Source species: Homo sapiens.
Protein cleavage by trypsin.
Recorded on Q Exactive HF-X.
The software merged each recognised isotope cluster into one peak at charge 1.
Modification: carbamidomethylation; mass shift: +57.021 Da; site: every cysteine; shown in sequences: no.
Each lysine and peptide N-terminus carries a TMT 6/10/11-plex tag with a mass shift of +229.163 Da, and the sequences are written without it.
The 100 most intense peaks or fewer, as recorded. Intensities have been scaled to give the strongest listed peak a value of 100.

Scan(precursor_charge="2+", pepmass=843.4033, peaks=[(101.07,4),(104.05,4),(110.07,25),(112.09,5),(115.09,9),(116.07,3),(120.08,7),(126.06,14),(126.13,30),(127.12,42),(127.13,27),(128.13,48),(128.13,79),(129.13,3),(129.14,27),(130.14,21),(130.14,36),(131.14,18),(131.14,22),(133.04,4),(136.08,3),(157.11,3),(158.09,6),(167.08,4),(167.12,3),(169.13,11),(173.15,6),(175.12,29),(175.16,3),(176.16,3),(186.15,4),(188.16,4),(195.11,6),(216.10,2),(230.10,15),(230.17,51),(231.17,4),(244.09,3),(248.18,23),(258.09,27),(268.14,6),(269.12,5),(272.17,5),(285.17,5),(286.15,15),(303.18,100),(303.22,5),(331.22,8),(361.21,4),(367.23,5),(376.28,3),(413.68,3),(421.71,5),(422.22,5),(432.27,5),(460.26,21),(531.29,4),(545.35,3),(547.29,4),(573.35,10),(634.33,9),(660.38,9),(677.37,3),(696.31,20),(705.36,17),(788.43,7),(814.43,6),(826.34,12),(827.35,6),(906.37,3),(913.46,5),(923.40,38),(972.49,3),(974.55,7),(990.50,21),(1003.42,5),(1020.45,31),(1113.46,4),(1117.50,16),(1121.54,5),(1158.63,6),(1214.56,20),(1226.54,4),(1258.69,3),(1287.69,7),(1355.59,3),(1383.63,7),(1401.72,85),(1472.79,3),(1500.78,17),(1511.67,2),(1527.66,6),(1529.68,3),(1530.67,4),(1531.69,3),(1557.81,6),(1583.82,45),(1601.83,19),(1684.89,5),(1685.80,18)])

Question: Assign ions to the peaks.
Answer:
ion	m/z
y(1) +R	175.12
y(2) +Q	303.18
y(5) +MFD	696.31
y(9)	1113.46
y(10) +L	1226.54
y(11) +E	1355.59
b(1) +T	331.22
b(2) +E	460.26
b(3) +L	573.35
b(4) +S	660.38
b(5) +Q	788.43
b(7) +SD	990.50
b(8) +M	1121.54
b(10) +FD	1383.63
y(1)-18	157.11
y(1)-17	158.09
y(2)-18	285.17
y(2)-17	286.15
b(7)-18	972.49
a(1)	303.22
a(2)	432.27
a(3)	545.35
parent	1685.80
imm(Q)	101.07
imm(M)	104.05
imm(R-17)	112.09
imm(F)	120.08
intact tag	230.17
tag reporter	126.13
tag reporter	127.12
tag reporter	127.13
tag reporter	128.13
tag reporter	128.13
tag reporter	129.13
tag reporter	129.14
tag reporter	130.14
tag reporter	130.14
tag reporter	131.14
tag reporter	131.14
intact tag+i	231.17

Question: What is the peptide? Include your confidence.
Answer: {"TELSQSDMFDQR": "99%"}

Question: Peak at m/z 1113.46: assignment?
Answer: m/z 1113.46 represents y(9), namely the last 9 residues (SQSDMFDQR), charge 1+.